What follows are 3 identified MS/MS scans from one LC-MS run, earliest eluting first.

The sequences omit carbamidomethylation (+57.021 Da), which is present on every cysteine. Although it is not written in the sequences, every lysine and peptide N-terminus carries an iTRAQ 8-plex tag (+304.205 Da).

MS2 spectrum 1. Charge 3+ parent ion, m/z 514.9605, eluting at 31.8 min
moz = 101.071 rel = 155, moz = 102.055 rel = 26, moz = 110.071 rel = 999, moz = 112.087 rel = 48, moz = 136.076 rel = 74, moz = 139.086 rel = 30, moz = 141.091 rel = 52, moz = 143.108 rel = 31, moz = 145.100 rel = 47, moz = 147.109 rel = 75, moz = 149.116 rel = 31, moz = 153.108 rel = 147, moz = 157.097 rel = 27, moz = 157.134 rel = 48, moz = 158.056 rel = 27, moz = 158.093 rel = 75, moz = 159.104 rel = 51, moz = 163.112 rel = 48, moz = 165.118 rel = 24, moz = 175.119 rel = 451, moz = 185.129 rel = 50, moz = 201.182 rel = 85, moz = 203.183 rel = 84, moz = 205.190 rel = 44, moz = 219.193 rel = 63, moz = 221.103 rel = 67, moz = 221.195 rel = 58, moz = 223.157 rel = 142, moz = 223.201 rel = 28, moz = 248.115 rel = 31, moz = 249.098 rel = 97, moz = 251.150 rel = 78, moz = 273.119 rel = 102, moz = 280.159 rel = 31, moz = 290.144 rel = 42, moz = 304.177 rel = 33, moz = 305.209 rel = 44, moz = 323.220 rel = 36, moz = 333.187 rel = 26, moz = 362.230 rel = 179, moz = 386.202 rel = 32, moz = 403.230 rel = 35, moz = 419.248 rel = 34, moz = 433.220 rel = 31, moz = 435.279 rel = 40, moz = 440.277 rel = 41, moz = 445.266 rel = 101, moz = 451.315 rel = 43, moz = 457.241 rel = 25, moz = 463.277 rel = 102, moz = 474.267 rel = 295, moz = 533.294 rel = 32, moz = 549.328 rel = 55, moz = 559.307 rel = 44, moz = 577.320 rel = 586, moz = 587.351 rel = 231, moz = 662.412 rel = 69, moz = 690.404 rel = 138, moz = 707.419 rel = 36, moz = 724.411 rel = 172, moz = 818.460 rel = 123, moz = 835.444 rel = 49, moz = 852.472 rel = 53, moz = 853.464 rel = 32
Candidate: GTNIQHIALDR isolated at M+1 99%
Monoisotopic mass: 1540.8628 Da; Explained intensity: 73%; Bonds covered: 10 of 10; Precursor neutral mass: 1541.860 Da (M+1 peak); Order not fixed by the main ion series: none
What each peak is:
moz = 101.071 rel = 155 assignment = imm Q, moz = 102.055 rel = 26 assignment = unassigned, moz = 110.071 rel = 999 assignment = imm H, moz = 112.087 rel = 48 assignment = imm R-NH3, moz = 136.076 rel = 74 assignment = unassigned, moz = 139.086 rel = 30 assignment = unassigned, moz = 141.091 rel = 52 assignment = unassigned, moz = 143.108 rel = 31 assignment = unassigned, moz = 145.100 rel = 47 assignment = unassigned, moz = 147.109 rel = 75 assignment = unassigned, moz = 149.116 rel = 31 assignment = unassigned, moz = 153.108 rel = 147 assignment = unassigned, moz = 157.097 rel = 27 assignment = unassigned, moz = 157.134 rel = 48 assignment = int IA-CO, moz = 158.056 rel = 27 assignment = unassigned, moz = 158.093 rel = 75 assignment = y1-NH3, moz = 159.104 rel = 51 assignment = unassigned, moz = 163.112 rel = 48 assignment = unassigned, moz = 165.118 rel = 24 assignment = unassigned, moz = 175.119 rel = 451 assignment = y1, moz = 185.129 rel = 50 assignment = int IA, moz = 201.182 rel = 85 assignment = unassigned, moz = 203.183 rel = 84 assignment = unassigned, moz = 205.190 rel = 44 assignment = unassigned, moz = 219.193 rel = 63 assignment = unassigned, moz = 221.103 rel = 67 assignment = unassigned, moz = 221.195 rel = 58 assignment = unassigned, moz = 223.157 rel = 142 assignment = int HI-CO, moz = 223.201 rel = 28 assignment = unassigned, moz = 248.115 rel = 31 assignment = unassigned, moz = 249.098 rel = 97 assignment = unassigned, moz = 251.150 rel = 78 assignment = int HI, moz = 273.119 rel = 102 assignment = y2-NH3, moz = 280.159 rel = 31 assignment = unassigned, moz = 290.144 rel = 42 assignment = y2, moz = 304.177 rel = 33 assignment = unassigned, moz = 305.209 rel = 44 assignment = unassigned, moz = 323.220 rel = 36 assignment = unassigned, moz = 333.187 rel = 26 assignment = unassigned, moz = 362.230 rel = 179 assignment = b1, moz = 386.202 rel = 32 assignment = y3-NH3, moz = 403.230 rel = 35 assignment = y3, moz = 419.248 rel = 34 assignment = unassigned, moz = 433.220 rel = 31 assignment = unassigned, moz = 435.279 rel = 40 assignment = a2, moz = 440.277 rel = 41 assignment = unassigned, moz = 445.266 rel = 101 assignment = b2-H2O, moz = 451.315 rel = 43 assignment = unassigned, moz = 457.241 rel = 25 assignment = y4-NH3, moz = 463.277 rel = 102 assignment = b2, moz = 474.267 rel = 295 assignment = y4, moz = 533.294 rel = 32 assignment = unassigned, moz = 549.328 rel = 55 assignment = a3, moz = 559.307 rel = 44 assignment = b3-H2O, moz = 577.320 rel = 586 assignment = b3, moz = 587.351 rel = 231 assignment = y5, moz = 662.412 rel = 69 assignment = a4, moz = 690.404 rel = 138 assignment = b4, moz = 707.419 rel = 36 assignment = unassigned, moz = 724.411 rel = 172 assignment = y6, moz = 818.460 rel = 123 assignment = b5, moz = 835.444 rel = 49 assignment = y7-NH3, moz = 852.472 rel = 53 assignment = y7, moz = 853.464 rel = 32 assignment = unassigned

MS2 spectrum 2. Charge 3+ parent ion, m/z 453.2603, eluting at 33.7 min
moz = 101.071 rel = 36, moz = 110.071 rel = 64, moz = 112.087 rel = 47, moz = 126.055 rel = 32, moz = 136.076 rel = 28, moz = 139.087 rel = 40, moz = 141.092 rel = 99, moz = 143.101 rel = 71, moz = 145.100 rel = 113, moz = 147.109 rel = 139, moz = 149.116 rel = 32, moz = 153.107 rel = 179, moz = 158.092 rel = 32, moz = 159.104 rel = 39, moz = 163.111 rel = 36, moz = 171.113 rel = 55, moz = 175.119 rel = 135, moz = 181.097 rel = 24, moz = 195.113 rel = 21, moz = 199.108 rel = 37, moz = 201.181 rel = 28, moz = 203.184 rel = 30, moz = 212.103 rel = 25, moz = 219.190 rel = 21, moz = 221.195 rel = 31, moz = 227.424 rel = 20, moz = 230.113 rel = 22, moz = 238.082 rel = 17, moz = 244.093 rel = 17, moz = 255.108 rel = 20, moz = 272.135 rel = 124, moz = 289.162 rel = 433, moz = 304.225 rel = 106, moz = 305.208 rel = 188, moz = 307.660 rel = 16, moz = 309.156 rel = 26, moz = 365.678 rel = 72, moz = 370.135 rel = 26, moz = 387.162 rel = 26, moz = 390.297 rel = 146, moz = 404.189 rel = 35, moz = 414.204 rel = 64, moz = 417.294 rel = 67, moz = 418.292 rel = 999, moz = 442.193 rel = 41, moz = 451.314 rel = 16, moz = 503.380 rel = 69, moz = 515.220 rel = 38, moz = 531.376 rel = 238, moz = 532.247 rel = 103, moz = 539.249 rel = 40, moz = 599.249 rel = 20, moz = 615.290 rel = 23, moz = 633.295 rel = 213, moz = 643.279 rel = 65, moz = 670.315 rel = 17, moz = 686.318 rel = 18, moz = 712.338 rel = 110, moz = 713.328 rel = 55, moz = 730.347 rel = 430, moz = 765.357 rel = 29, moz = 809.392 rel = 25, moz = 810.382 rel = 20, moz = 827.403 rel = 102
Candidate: LLPPTQN[Deamidated]NR 99%
Monoisotopic mass: 1356.7668 Da; Error: -5.7 ppm; Explained intensity: 48%; Bonds covered: 7 of 8; Precursor neutral mass: 1356.759 Da; Order not fixed by the main ion series: L1-L2
What each peak is:
moz = 101.071 rel = 36 assignment = imm Q, moz = 110.071 rel = 64 assignment = unassigned, moz = 112.087 rel = 47 assignment = imm R-NH3, moz = 126.055 rel = 32 assignment = unassigned, moz = 136.076 rel = 28 assignment = unassigned, moz = 139.087 rel = 40 assignment = unassigned, moz = 141.092 rel = 99 assignment = unassigned, moz = 143.101 rel = 71 assignment = unassigned, moz = 145.100 rel = 113 assignment = unassigned, moz = 147.109 rel = 139 assignment = unassigned, moz = 149.116 rel = 32 assignment = unassigned, moz = 153.107 rel = 179 assignment = unassigned, moz = 158.092 rel = 32 assignment = y1-NH3, moz = 159.104 rel = 39 assignment = unassigned, moz = 163.111 rel = 36 assignment = unassigned, moz = 171.113 rel = 55 assignment = int PT-CO, moz = 175.119 rel = 135 assignment = y1, moz = 181.097 rel = 24 assignment = int PT-H2O, moz = 195.113 rel = 21 assignment = int PP, moz = 199.108 rel = 37 assignment = int PT, moz = 201.181 rel = 28 assignment = unassigned, moz = 203.184 rel = 30 assignment = unassigned, moz = 212.103 rel = 25 assignment = int TQ-H2O, moz = 219.190 rel = 21 assignment = unassigned, moz = 221.195 rel = 31 assignment = unassigned, moz = 227.424 rel = 20 assignment = unassigned, moz = 230.113 rel = 22 assignment = int TQ, moz = 238.082 rel = 17 assignment = unassigned, moz = 244.093 rel = 17 assignment = int QN[Deamidated], moz = 255.108 rel = 20 assignment = unassigned, moz = 272.135 rel = 124 assignment = y2-NH3, moz = 289.162 rel = 433 assignment = y2, moz = 304.225 rel = 106 assignment = unassigned, moz = 305.208 rel = 188 assignment = unassigned, moz = 307.660 rel = 16 assignment = unassigned, moz = 309.156 rel = 26 assignment = unassigned, moz = 365.678 rel = 72 assignment = y6^2+, moz = 370.135 rel = 26 assignment = unassigned, moz = 387.162 rel = 26 assignment = y3-NH3, moz = 390.297 rel = 146 assignment = unassigned, moz = 404.189 rel = 35 assignment = y3, moz = 414.204 rel = 64 assignment = y7^2+, moz = 417.294 rel = 67 assignment = unassigned, moz = 418.292 rel = 999 assignment = unassigned, moz = 442.193 rel = 41 assignment = int PTQN[Deamidated], moz = 451.314 rel = 16 assignment = unassigned, moz = 503.380 rel = 69 assignment = unassigned, moz = 515.220 rel = 38 assignment = y4-NH3, moz = 531.376 rel = 238 assignment = b2, moz = 532.247 rel = 103 assignment = y4, moz = 539.249 rel = 40 assignment = int PPTQN[Deamidated], moz = 599.249 rel = 20 assignment = unassigned, moz = 615.290 rel = 23 assignment = y5-H2O, moz = 633.295 rel = 213 assignment = y5, moz = 643.279 rel = 65 assignment = unassigned, moz = 670.315 rel = 17 assignment = unassigned, moz = 686.318 rel = 18 assignment = unassigned, moz = 712.338 rel = 110 assignment = y6-H2O, moz = 713.328 rel = 55 assignment = y6-NH3, moz = 730.347 rel = 430 assignment = y6, moz = 765.357 rel = 29 assignment = unassigned, moz = 809.392 rel = 25 assignment = y7-H2O, moz = 810.382 rel = 20 assignment = unassigned, moz = 827.403 rel = 102 assignment = y7

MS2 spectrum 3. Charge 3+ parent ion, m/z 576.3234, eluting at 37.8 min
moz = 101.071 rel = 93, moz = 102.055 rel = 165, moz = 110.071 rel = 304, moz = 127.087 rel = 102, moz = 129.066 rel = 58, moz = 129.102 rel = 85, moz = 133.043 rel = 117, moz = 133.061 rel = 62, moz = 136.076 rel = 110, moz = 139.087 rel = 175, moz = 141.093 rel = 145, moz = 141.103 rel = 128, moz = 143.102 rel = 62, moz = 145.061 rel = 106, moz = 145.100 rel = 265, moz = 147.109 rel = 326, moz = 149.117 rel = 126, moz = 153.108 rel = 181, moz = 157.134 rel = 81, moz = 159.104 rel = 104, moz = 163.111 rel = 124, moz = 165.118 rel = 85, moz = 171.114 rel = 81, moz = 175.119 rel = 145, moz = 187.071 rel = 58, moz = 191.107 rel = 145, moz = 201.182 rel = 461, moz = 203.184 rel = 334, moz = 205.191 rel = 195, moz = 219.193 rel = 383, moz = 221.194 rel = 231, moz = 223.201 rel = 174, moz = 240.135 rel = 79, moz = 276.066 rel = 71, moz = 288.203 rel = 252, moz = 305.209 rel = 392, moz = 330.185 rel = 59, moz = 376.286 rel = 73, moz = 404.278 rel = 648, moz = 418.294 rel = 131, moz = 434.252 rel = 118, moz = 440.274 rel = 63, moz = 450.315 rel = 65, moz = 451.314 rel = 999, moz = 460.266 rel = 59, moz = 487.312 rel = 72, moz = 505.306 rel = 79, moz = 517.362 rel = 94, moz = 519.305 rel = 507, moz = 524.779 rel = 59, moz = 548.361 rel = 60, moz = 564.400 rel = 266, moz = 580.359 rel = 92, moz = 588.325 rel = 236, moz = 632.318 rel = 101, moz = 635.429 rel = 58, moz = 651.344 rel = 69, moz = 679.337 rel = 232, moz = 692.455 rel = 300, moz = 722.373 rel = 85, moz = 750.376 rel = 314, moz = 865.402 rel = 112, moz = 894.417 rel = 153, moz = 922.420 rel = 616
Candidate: VDCAN[Deamidated]GIGALK 99%
Monoisotopic mass: 1725.9545 Da; Error: -3.5 ppm; Explained intensity: 41%; Bonds covered: 10 of 10; Precursor neutral mass: 1725.948 Da; Order not fixed by the main ion series: none
What each peak is:
moz = 101.071 rel = 93 assignment = unassigned, moz = 102.055 rel = 165 assignment = unassigned, moz = 110.071 rel = 304 assignment = unassigned, moz = 127.087 rel = 102 assignment = unassigned, moz = 129.066 rel = 58 assignment = unassigned, moz = 129.102 rel = 85 assignment = unassigned, moz = 133.043 rel = 117 assignment = imm C(cam), moz = 133.061 rel = 62 assignment = unassigned, moz = 136.076 rel = 110 assignment = unassigned, moz = 139.087 rel = 175 assignment = unassigned, moz = 141.093 rel = 145 assignment = unassigned, moz = 141.103 rel = 128 assignment = unassigned, moz = 143.102 rel = 62 assignment = unassigned, moz = 145.061 rel = 106 assignment = unassigned, moz = 145.100 rel = 265 assignment = unassigned, moz = 147.109 rel = 326 assignment = unassigned, moz = 149.117 rel = 126 assignment = unassigned, moz = 153.108 rel = 181 assignment = unassigned, moz = 157.134 rel = 81 assignment = unassigned, moz = 159.104 rel = 104 assignment = unassigned, moz = 163.111 rel = 124 assignment = unassigned, moz = 165.118 rel = 85 assignment = unassigned, moz = 171.114 rel = 81 assignment = unassigned, moz = 175.119 rel = 145 assignment = unassigned, moz = 187.071 rel = 58 assignment = unassigned, moz = 191.107 rel = 145 assignment = unassigned, moz = 201.182 rel = 461 assignment = unassigned, moz = 203.184 rel = 334 assignment = unassigned, moz = 205.191 rel = 195 assignment = unassigned, moz = 219.193 rel = 383 assignment = unassigned, moz = 221.194 rel = 231 assignment = unassigned, moz = 223.201 rel = 174 assignment = unassigned, moz = 240.135 rel = 79 assignment = unassigned, moz = 276.066 rel = 71 assignment = unassigned, moz = 288.203 rel = 252 assignment = unassigned, moz = 305.209 rel = 392 assignment = cleaved tag, moz = 330.185 rel = 59 assignment = unassigned, moz = 376.286 rel = 73 assignment = a1, moz = 404.278 rel = 648 assignment = b1, moz = 418.294 rel = 131 assignment = unassigned, moz = 434.252 rel = 118 assignment = unassigned, moz = 440.274 rel = 63 assignment = unassigned, moz = 450.315 rel = 65 assignment = unassigned, moz = 451.314 rel = 999 assignment = y1, moz = 460.266 rel = 59 assignment = unassigned, moz = 487.312 rel = 72 assignment = unassigned, moz = 505.306 rel = 79 assignment = unassigned, moz = 517.362 rel = 94 assignment = unassigned, moz = 519.305 rel = 507 assignment = b2, moz = 524.779 rel = 59 assignment = unassigned, moz = 548.361 rel = 60 assignment = unassigned, moz = 564.400 rel = 266 assignment = y2, moz = 580.359 rel = 92 assignment = unassigned, moz = 588.325 rel = 236 assignment = unassigned, moz = 632.318 rel = 101 assignment = unassigned, moz = 635.429 rel = 58 assignment = y3, moz = 651.344 rel = 69 assignment = a3, moz = 679.337 rel = 232 assignment = b3, moz = 692.455 rel = 300 assignment = y4, moz = 722.373 rel = 85 assignment = a4, moz = 750.376 rel = 314 assignment = b4, moz = 865.402 rel = 112 assignment = b5, moz = 894.417 rel = 153 assignment = unassigned, moz = 922.420 rel = 616 assignment = b6

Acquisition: Organism of origin: Capra hircus. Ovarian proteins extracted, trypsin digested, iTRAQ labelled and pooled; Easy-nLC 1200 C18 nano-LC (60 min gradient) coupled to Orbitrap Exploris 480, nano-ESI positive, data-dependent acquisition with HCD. Conditions of this sample: strain: Anhui white goat; material: ovary; itraq mix: prepubertal and pubertal ovaries. The peptides come from proteins digested with trypsin.